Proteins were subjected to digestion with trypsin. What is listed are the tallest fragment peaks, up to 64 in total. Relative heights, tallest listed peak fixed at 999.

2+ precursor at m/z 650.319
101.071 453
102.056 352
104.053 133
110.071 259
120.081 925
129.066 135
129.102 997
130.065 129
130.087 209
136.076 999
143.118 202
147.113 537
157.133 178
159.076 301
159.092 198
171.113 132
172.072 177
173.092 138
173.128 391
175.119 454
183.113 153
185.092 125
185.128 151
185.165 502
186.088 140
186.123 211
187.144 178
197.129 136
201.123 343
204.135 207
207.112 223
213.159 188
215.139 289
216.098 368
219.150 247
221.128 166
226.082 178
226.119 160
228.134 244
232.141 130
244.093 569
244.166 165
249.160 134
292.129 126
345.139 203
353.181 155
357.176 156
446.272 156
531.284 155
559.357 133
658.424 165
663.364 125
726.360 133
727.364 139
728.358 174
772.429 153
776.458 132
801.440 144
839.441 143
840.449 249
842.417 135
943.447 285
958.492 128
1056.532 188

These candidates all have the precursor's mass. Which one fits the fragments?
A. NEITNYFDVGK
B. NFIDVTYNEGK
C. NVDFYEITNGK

A, that is, NEITNYFDVGK. Matched fragment ions of the b and y series: 8 for A, 2 for B and 2 for C.

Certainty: 90%
Annotated peaks:
m/z 147.113: y1
m/z 204.135: y2
m/z 728.358: y6
m/z 842.417: y7
m/z 943.447: y8
m/z 1056.532: y9
m/z 244.093: b2
m/z 357.176: b3
m/z 129.102: y1-H2O
m/z 130.087: y1-NH3
m/z 186.123: y2-H2O
m/z 226.082: b2-H2O
m/z 216.098: a2
m/z 102.056: immonium E
m/z 120.081: immonium F
m/z 136.076: immonium Y